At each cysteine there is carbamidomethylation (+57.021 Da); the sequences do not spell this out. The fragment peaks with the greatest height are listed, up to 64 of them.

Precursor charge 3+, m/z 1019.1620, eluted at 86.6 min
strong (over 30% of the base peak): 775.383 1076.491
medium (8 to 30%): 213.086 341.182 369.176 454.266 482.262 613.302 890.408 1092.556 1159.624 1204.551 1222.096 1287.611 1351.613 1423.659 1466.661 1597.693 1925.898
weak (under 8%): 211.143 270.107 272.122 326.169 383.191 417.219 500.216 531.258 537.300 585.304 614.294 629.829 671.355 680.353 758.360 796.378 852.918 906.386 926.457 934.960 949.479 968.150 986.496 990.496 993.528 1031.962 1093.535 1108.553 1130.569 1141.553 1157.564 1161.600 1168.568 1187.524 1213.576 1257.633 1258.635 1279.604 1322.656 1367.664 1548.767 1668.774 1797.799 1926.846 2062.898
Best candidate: LPDGVMPALVHGATVMDFQWDPFNNQR
Assignment confidence: very high
Mods: none
Monoisotopic mass: 3054.4480 Da
Share of listed intensity explained: 71%
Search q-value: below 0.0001
Peak identities:
* 417.219 = y3+
* 531.258 = y4+
* 775.383 = y6+
* 890.408 = y7+
* 1076.491 = y8+
* 1204.551 = y9+
* 1351.613 = y10+
* 1466.661 = y11+
* 1597.693 = y12+
* 1797.799 = y14+
* 1925.898 = y16+
* 2062.898 = y17+
* 1031.962 = y17++
* 1222.096 = y21++
* 1287.611 = y22++
* 211.143 = b2+
* 326.169 = b3+
* 383.191 = b4+
* 482.262 = b5+
* 613.302 = b6+
* 993.528 = b10+
* 629.829 = b13++
* 680.353 = b14++
* 852.918 = b17++
* 926.457 = b18++
* 990.496 = b19++
* 758.360 = y6-NH3+
* 1187.524 = y9-NH3+
* 1213.576 = y21-NH3++
* 585.304 = b12-H2O++
* 671.355 = b14-H2O++
* 454.266 = a5+
* 213.086 = internal PD
* 270.107 = internal PDG
* 272.122 = internal DGV
* 369.176 = internal PDGV
* 500.216 = internal PDGVM

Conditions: The sample is from Nasonia vitripennis. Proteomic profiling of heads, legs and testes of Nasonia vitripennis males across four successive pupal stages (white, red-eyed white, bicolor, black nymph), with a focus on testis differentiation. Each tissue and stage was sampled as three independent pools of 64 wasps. The proteins were cleaved with trypsin. MS used: Q Exactive HF.